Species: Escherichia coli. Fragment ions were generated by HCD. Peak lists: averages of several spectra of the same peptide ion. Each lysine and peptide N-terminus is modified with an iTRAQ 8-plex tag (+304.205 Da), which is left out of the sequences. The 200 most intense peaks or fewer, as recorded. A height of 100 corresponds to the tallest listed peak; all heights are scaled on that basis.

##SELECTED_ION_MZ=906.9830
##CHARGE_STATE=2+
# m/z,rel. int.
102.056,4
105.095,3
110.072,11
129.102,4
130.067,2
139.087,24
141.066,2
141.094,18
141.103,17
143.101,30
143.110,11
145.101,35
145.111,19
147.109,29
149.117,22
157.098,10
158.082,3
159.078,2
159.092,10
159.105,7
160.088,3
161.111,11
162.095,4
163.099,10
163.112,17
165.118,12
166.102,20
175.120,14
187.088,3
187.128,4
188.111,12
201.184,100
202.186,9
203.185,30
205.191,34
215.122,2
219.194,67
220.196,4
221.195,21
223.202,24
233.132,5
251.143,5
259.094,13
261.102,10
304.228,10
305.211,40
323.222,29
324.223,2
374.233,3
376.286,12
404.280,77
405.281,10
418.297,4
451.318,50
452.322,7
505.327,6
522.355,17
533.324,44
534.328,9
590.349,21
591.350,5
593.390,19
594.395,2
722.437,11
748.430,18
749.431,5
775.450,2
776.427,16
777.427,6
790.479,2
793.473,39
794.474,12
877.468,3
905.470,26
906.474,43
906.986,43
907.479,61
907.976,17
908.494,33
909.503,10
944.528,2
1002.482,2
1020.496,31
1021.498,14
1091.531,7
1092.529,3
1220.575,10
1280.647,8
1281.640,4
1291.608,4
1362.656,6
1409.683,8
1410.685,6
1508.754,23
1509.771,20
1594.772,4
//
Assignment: VEGWEN(deam)AEAAK 99%
Modified residues: deamidation on N6
Bond coverage: 9 of 10
Source protein: Inorganic pyrophosphatase (ppa, P0A7A9)
Residues: 153-163
Fragment ions:
y1 451.318
y2 522.355
y3 593.390
y4 722.437
y5 793.473
y9 1280.647
y10 1409.683
b1 404.280
b2 533.324
b3 590.349
b4 776.427
b6 1020.496
b7 1091.531
b8 1220.575
b9 1291.608
b10 1362.656
b6-H2O 1002.482
a1 376.286
a2 505.327
a4 748.430
precursor++ 906.986
imm(E) 102.056
imm(W) 159.092
intact tag 305.211
b1 isotope 405.281
y1 isotope 452.322
b2 isotope 534.328
b3 isotope 591.350
y3 isotope 594.395
a4 isotope 749.431
b4 isotope 777.427
y5 isotope 794.474
precursor++ isotope 907.479
precursor++ 2nd isotope 907.976
b6 isotope 1021.498
b7 isotope 1092.529
y9 isotope 1281.640
y10 isotope 1410.685